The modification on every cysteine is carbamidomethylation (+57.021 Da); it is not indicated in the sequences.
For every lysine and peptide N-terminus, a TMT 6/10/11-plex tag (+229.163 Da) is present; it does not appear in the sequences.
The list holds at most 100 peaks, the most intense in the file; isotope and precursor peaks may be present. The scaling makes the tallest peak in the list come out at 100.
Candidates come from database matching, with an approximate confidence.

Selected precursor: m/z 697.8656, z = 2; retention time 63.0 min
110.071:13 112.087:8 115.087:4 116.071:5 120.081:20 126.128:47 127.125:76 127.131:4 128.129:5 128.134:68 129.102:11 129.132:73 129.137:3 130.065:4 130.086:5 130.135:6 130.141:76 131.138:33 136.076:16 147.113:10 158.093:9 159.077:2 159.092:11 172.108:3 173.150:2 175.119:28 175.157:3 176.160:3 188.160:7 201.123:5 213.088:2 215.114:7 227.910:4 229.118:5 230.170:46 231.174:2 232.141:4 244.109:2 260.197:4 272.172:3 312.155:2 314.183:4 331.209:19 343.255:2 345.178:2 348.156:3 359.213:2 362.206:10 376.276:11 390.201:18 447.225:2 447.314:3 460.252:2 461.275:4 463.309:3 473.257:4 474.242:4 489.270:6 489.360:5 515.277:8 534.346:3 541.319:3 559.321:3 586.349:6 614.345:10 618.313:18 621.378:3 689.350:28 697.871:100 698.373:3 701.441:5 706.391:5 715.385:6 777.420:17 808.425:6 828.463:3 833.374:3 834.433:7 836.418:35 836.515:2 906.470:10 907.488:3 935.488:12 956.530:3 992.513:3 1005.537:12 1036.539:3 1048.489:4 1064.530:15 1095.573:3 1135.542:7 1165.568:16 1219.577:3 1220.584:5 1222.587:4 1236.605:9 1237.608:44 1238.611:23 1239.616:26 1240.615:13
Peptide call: CVEAFVEVGR (99%)
Theoretical neutral mass: 1393.7227 Da
Error: -4.3 ppm
Bond coverage: 9 of 9
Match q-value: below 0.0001
Protein match: 2-amino-3-ketobutyrate coenzyme A ligase, mitochondrial (GCAT, O75600)
Order not fixed by the main ion series: none
Annotation: 112.09 R-NH3 immonium, 120.08 F immonium, 126.13 reporter ion, 127.13 reporter ion, 127.13 reporter ion, 128.13 reporter ion, 128.13 reporter ion, 129.13 reporter ion, 129.14 reporter ion, 130.14 reporter ion, 130.14 reporter ion, 131.14 reporter ion, 158.09 y1-NH3, 175.12 y1, 201.12 VE-CO internal, 215.11 y2-NH3, 229.12 VE internal, 230.17 tag ion, 231.17 tag ion+i, 232.14 y2, 314.18 y3-NH3, 331.21 y3, 348.16 EAF internal, 362.21 a1, 390.20 b1, 447.23 VEAF internal, 460.25 y4, 461.28 a2, 489.27 b2, 559.32 y5, 618.31 b3, 689.35 b4, 697.87 precursor(2+), 698.37 precursor(2+)+i, 706.39 y6, 777.42 y7, 808.43 a5, 836.42 b5, 906.47 y8, 907.49 a6, 935.49 b6, 1005.54 y9, 1036.54 a7, 1064.53 b7

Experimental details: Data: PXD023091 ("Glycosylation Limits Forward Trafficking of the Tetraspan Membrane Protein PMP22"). Derived from Homo sapiens. Sample details: strain: HEK293; material: cell lysate; treatment: anti-myc co-immunoprecipitation (PMP22 bait); extract: anti-myc immunoprecipitate; method: TMT 6-plex, MudPIT LC-MS/MS. Digestion was done with trypsin. The fragments were produced by HCD.